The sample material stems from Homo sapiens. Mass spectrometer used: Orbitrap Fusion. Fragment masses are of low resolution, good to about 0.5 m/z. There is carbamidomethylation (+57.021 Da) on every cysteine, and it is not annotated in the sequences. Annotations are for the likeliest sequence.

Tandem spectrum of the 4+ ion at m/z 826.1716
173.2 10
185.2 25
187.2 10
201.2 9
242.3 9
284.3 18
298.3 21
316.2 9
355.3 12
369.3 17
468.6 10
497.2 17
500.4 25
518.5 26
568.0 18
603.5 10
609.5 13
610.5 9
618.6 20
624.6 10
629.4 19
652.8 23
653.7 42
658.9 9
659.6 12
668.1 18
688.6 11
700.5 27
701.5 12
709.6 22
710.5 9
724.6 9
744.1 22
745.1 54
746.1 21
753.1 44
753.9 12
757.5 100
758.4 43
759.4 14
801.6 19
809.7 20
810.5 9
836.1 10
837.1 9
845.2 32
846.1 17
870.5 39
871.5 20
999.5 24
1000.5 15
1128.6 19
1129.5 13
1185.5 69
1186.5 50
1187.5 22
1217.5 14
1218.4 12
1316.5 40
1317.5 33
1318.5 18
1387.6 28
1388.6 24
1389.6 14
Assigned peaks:
185.2	y1
298.3	y2
500.4	y4
629.4	y5
700.5	y6
757.5	y7
870.5	y8
999.5	y9
1128.6	y10
1185.5	y11
1316.5	y12
1387.6	y13
201.2	b2
618.6	b13++
668.1	b14++
724.6	b15++
753.1	b16++
809.7	b17++
845.2	b18++
744.1	b16-H2O++
836.1	b18-H2O++
173.2	a2
369.3	y3 or b4
658.9	y12++ or b14-H2O++
701.5	y6 isotope
758.4	y7 isotope
871.5	y8 isotope
1000.5	y9 isotope
1129.5	y10 isotope
1186.5	y11 isotope
1317.5	y12 isotope
1388.6	y13 isotope
Proposed sequence: EAPADMGAHQGVAVLGIALIAMGEEIGAEMALR[Label:13C(6)15N(4)]
Match confidence: confident, 99%
Modifications: a heavy SILAC label on R33 | Mass error: +0.9 ppm | Bonds covered: 19 of 32 | Protein's organism: Homo sapiens | Measured neutral mass: 3300.657 Da | Order not fixed by the main ion series: E1-A2, P3-A13, M30-A31